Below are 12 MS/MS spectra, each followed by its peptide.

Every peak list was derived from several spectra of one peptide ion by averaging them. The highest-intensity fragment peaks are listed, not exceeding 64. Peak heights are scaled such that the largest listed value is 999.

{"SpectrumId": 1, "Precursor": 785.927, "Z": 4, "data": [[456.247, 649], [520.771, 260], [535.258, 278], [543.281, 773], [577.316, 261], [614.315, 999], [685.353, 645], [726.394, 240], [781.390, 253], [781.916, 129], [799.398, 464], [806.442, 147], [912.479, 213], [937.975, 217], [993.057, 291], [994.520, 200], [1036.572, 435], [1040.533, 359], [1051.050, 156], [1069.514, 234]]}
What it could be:
1) HLVFASGSLQLINALVHALSPDATAASPPSR 0.90
Residues the ladder does not order: H1-S8, N13-A14, L15-L19, P21-T24, P28-R31
Peak assignments: 456.247 [y4], 543.281 [y5], 614.315 [y6], 685.353 [y7], 1069.514 [y11], 535.258 [y11(2+)], 937.975 [y19(2+)], 994.520 [y20(2+)], 1051.050 [y21(2+)], 799.398 [b8], 912.479 [b9], 1040.533 [b10], 520.771 [b10(2+)], 577.316 [b11(2+)], 726.394 [b14(2+)], 993.057 [b19(2+)], 1036.572 [b20(2+)], 781.390 [b8-18]

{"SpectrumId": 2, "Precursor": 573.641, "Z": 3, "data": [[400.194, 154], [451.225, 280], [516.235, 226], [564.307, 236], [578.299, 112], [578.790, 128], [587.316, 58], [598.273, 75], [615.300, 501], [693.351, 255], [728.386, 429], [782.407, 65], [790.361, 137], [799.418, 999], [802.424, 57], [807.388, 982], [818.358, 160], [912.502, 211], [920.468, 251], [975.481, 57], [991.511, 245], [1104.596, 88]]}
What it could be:
1) KSN(deam)GQVLAINEIFER 0.95
2) KSNGQ(deam)VLAINEIFER 0.05
Residues the ladder does not order: K1-Q5, F13-R15
Peak assignments (top candidate): 451.225 [y3], 564.307 [y4], 693.351 [y5], 807.388 [y6], 920.468 [y7], 991.511 [y8], 1104.596 [y9], 516.235 [b5], 615.300 [b6], 728.386 [b7], 799.418 [b8], 912.502 [b9], 578.299 [b11(2+)], 790.361 [y6-17], 598.273 [b6-17], 782.407 [b8-17], 587.316 [a6], 578.790 [b11(2+) iso1]

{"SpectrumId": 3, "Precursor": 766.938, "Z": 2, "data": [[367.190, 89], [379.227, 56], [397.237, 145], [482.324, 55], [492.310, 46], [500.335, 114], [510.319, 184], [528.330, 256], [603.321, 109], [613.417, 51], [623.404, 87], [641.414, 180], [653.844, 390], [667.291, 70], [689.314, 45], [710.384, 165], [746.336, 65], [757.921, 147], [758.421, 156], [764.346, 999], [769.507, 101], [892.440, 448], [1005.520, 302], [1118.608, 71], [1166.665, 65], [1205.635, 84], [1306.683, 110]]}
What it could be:
1) ILTSLIKPGGGEYGK 0.99
Residues the ladder does not order: G9-E12, Y13-K15
Peak assignments: 367.190 [y3], 667.291 [y7], 764.346 [y8], 892.440 [y9], 1005.520 [y10], 1118.608 [y11], 1205.635 [y12], 603.321 [y12(2+)], 1306.683 [y13], 653.844 [y13(2+)], 710.384 [y14(2+)], 528.330 [b5], 641.414 [b6], 769.507 [b7], 1166.665 [b12], 746.336 [y8-18], 397.237 [b4-18], 510.319 [b5-18], 623.404 [b6-18], 500.335 [a5], 613.417 [a6], 757.921 [p-18(2+)], 758.421 [p-18(2+) iso1]

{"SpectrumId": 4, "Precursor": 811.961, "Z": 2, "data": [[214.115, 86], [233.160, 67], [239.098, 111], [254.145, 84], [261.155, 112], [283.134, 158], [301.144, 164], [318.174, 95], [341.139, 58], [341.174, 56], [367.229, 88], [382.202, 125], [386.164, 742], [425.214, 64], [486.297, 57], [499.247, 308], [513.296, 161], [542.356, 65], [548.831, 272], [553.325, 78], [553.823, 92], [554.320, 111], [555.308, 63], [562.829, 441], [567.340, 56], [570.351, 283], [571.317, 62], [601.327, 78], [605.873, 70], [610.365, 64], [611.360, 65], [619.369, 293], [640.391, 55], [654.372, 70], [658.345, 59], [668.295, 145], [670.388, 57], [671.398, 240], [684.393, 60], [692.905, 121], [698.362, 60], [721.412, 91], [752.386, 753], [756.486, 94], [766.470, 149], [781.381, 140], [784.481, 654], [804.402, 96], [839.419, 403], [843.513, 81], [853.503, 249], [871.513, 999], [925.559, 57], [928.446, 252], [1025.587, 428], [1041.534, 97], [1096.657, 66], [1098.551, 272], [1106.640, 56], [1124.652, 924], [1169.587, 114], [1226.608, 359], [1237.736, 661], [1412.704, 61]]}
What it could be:
1) KITNLTLSPGVIFGY 0.99
Protein's organism: Zea mays | Residues the ladder does not order: K1-L5, P9-G10
Peak assignments: 239.098 [y2], 386.164 [y3], 499.247 [y4], 752.386 [y7], 839.419 [y8], 570.351 [b5], 671.398 [b6], 784.481 [b7], 871.513 [b8], 1025.587 [b10], 513.296 [b10(2+)], 1124.652 [b11], 562.829 [b11(2+)], 1237.736 [b12], 619.369 [b12(2+)], 692.905 [b13(2+)], 721.412 [b14(2+)], 553.325 [b5-17], 654.372 [b6-17], 766.470 [b7-18], 853.503 [b8-18], 1106.640 [b11-18], 553.823 [b11-18(2+)], 554.320 [b11-17(2+)], 610.365 [b12-18(2+)], 684.393 [b13-17(2+)], 542.356 [a5], 756.486 [a7], 843.513 [a8], 1096.657 [a11], 233.160 [int. IF-28], 254.145 [int. PGV], 261.155 [int. IF], 318.174 [int. IFG], 341.174 [int. SPGV], 367.229 [int. PGVI], 571.317 [int. PGVIFG]

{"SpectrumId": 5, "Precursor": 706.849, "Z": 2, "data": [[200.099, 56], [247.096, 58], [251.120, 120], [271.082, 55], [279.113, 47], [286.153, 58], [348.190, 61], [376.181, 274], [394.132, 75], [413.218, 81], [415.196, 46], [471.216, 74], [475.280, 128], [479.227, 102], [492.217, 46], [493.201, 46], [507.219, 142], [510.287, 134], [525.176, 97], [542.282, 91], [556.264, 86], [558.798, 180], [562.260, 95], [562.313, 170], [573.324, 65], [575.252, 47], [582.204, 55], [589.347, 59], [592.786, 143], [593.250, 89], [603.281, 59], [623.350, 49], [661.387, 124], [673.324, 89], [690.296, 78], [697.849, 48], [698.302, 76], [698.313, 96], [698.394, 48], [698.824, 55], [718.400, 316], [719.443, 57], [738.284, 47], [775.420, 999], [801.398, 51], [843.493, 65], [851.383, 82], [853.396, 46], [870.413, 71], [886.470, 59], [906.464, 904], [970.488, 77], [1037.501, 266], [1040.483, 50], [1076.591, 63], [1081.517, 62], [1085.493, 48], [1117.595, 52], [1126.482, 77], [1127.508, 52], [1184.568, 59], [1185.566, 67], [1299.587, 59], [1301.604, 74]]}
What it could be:
1) IDFMMGGVSAAVSK 0.99
Residues the ladder does not order: A10-K14
Peak assignments: 475.280 [y5], 562.313 [y6], 661.387 [y7], 718.400 [y8], 775.420 [y9], 906.464 [y10], 1037.501 [y11], 1184.568 [y12], 592.786 [y12(2+)], 1299.587 [y13], 376.181 [b3], 507.219 [b4], 851.383 [b8], 348.190 [a3], 479.227 [a4], 251.120 [int. FM-28], 279.113 [int. FM], 394.132 [int. DFM], 525.176 [int. DFMM], 1185.566 [y12 iso1]

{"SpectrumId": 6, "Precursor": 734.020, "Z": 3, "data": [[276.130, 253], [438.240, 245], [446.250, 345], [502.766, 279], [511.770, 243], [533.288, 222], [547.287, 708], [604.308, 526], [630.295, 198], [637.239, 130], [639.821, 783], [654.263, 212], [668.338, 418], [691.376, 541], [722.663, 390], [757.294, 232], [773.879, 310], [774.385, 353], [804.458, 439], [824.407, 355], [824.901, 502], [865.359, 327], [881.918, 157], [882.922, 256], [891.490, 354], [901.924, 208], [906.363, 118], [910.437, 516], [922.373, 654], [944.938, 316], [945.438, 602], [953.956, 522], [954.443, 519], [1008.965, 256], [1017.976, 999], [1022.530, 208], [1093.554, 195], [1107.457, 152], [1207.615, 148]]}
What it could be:
1) KHTAPGVLSMANAGPNTN(deam)GSQF 0.95
Residues the ladder does not order: K1-A4, P5-V7, P15-N16
Peak assignments: 654.263 [y6], 865.359 [y8], 922.373 [y9], 1107.457 [y11], 438.240 [b4], 691.376 [b7], 804.458 [b8], 891.490 [b9], 446.250 [b9(2+)], 1022.530 [b10], 511.770 [b10(2+)], 1093.554 [b11], 547.287 [b11(2+)], 1207.615 [b12], 604.308 [b12(2+)], 639.821 [b13(2+)], 668.338 [b14(2+)], 773.879 [b16(2+)], 824.407 [b17(2+)], 881.918 [b18(2+)], 910.437 [b19(2+)], 953.956 [b20(2+)], 1017.976 [b21(2+)], 276.130 [y2-18], 637.239 [y6-17], 502.766 [b10-18(2+)], 901.924 [b19-17(2+)], 944.938 [b20-18(2+)], 945.438 [b20-17(2+)], 1008.965 [b21-18(2+)], 774.385 [b16(2+) iso1], 824.901 [b17(2+) iso1], 954.443 [b20(2+) iso1]

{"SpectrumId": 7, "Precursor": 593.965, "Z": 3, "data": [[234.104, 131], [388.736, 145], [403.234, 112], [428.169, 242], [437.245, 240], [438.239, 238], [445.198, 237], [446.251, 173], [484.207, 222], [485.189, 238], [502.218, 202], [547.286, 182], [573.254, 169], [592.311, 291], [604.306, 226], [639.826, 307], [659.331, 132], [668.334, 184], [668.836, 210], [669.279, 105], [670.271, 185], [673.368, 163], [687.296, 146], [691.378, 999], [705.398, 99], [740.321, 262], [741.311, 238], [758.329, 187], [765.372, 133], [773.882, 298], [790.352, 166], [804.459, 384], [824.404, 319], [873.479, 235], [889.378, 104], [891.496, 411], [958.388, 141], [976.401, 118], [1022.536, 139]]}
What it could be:
1) KHTAPGVLSMANAGPNTN 0.98
Residues the ladder does not order: K1-A4, P5-G6, P15-N16
Peak assignments: 234.104 [y2], 445.198 [y4], 502.218 [y5], 573.254 [y6], 687.296 [y7], 758.329 [y8], 889.378 [y9], 976.401 [y10], 438.239 [b4], 592.311 [b6], 691.378 [b7], 804.459 [b8], 891.496 [b9], 446.251 [b9(2+)], 1022.536 [b10], 547.286 [b11(2+)], 604.306 [b12(2+)], 639.826 [b13(2+)], 668.334 [b14(2+)], 773.882 [b16(2+)], 824.404 [b17(2+)], 428.169 [y4-17], 484.207 [y5-18], 485.189 [y5-17], 669.279 [y7-18], 670.271 [y7-17], 740.321 [y8-18], 741.311 [y8-17], 958.388 [y10-18], 673.368 [b7-18], 873.479 [b9-18], 437.245 [b9-18(2+)], 659.331 [b14-18(2+)], 765.372 [b16-17(2+)], 668.836 [b14(2+) iso1]

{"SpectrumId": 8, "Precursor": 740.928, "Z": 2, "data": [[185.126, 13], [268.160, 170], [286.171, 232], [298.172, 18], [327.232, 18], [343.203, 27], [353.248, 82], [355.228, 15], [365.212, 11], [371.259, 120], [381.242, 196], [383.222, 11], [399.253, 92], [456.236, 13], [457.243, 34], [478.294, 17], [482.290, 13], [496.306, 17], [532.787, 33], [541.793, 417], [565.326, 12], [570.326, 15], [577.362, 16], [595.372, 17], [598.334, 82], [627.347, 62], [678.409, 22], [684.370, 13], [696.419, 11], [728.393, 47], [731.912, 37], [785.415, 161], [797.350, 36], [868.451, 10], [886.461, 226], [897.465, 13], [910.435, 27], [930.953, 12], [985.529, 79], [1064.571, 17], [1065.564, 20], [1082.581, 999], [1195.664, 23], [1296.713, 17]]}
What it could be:
1) LATIPVTGTGINPAR 0.99
Residues the ladder does not order: P13-R15
Peak assignments: 343.203 [y3], 457.243 [y4], 570.326 [y5], 627.347 [y6], 728.393 [y7], 785.415 [y8], 886.461 [y9], 985.529 [y10], 1082.581 [y11], 541.793 [y11(2+)], 1195.664 [y12], 598.334 [y12(2+)], 1296.713 [y13], 684.370 [y14(2+)], 185.126 [b2], 286.171 [b3], 399.253 [b4], 496.306 [b5], 595.372 [b6], 696.419 [b7], 868.451 [y9-18], 1064.571 [y11-18], 532.787 [y11-18(2+)], 268.160 [b3-18], 381.242 [b4-18], 478.294 [b5-18], 577.362 [b6-18], 678.409 [b7-18], 371.259 [a4], 731.912 [p-18(2+)], 298.172 [int. PVT], 383.222 [int. ATIP], 456.236 [int. PVTGT], 1065.564 [y11-18 iso1]

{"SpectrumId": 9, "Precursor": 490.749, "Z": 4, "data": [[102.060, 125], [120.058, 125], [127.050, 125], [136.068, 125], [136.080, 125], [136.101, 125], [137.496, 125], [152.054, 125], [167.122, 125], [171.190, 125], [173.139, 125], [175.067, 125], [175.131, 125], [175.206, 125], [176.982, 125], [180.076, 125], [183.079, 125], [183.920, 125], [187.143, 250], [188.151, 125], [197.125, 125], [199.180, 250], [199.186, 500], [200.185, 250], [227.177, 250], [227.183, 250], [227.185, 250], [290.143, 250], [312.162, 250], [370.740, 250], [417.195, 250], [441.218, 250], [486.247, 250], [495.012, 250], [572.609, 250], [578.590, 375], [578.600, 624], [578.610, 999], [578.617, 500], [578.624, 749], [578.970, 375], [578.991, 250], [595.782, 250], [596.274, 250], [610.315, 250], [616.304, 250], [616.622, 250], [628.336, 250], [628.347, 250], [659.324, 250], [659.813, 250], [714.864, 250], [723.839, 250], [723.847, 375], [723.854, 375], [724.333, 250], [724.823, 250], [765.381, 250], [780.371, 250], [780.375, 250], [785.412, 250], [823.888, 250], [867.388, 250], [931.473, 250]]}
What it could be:
1) IISSIEQKEEGRGNEDR 0.90
Residues the ladder does not order: Q7-E15, D16-R17
Peak assignments: 290.143 [y2], 659.324 [y11(2+)], 723.839 [y12(2+)], 780.375 [y13(2+)], 823.888 [y14(2+)], 867.388 [y15(2+)], 578.610 [y15(3+)], 616.304 [y16(3+)], 227.177 [b2], 199.180 [a2], 486.247 [p-18(4+)], 417.195 [int. SSIE], 724.333 [y12(2+) iso1], 724.823 [y12(2+) iso2]

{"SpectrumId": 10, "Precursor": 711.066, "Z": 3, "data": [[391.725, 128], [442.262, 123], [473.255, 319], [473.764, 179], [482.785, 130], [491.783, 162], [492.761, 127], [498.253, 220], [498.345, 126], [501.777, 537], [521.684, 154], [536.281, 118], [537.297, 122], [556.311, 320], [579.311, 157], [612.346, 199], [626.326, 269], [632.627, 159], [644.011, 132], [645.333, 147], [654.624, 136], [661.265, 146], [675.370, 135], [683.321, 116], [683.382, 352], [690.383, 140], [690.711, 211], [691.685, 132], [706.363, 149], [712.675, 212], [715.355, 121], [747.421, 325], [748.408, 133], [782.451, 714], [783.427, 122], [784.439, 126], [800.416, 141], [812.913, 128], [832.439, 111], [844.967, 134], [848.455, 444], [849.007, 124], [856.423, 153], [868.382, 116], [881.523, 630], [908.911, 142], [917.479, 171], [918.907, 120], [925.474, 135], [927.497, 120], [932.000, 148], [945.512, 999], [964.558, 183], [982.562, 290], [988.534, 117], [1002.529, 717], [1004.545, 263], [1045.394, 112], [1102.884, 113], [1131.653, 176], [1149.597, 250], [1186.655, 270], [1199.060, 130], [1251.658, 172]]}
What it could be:
1) GVIKPGMVVTFGPTGLTTEVK 0.90
Protein's organism: Zea mays | Residues the ladder does not order: G1-M7, L16-K21
Peak assignments: 690.383 [y6], 747.421 [y7], 848.455 [y8], 945.512 [y9], 473.255 [y9(2+)], 1002.529 [y10], 501.777 [y10(2+)], 1149.597 [y11], 675.370 [y13(2+)], 683.382 [b7], 782.451 [b8], 391.725 [b8(2+)], 881.523 [b9], 982.562 [b10], 491.783 [b10(2+)], 1186.655 [b12], 927.497 [y9-18], 492.761 [y10-18(2+)], 964.558 [b10-18], 482.785 [b10-18(2+)], 556.311 [b11-18(2+)], 473.764 [y9(2+) iso1]

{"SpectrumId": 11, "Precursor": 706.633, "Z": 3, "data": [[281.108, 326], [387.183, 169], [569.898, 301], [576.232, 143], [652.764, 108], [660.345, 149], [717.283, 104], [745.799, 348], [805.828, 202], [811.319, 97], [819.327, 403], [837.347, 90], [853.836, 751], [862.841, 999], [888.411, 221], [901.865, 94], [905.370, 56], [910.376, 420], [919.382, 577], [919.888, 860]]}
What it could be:
1) KEEPKEESDDDMGFSLFD 0.90
Residues the ladder does not order: K1-E3, P4-M12, F17-D18
Peak assignments: 281.108 [y2], 387.183 [b3], 717.283 [b12(2+)], 745.799 [b13(2+)], 819.327 [b14(2+)], 862.841 [b15(2+)], 919.382 [b16(2+)], 853.836 [b15-18(2+)], 910.376 [b16-18(2+)], 919.888 [b16(2+) iso1]

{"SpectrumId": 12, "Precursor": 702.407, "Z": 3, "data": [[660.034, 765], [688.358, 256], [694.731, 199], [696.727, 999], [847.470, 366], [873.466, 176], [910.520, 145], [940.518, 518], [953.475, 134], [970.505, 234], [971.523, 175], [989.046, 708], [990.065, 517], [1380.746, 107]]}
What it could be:
1) KPSVTVIQGPKPGKPTDLSR 0.90
Residues the ladder does not order: S3-V4, T5-I7, Q8-G9, P10-P12, G13-K14, P15-R20
Peak assignments: 688.358 [y6], 873.466 [y8], 1380.746 [y13], 847.470 [y16(2+)], 940.518 [y18(2+)], 989.046 [y19(2+)], 910.520 [b9], 696.727 [p-17(3+)]

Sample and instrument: Organism(s): Zea mays. Precursor fragmentation: CID.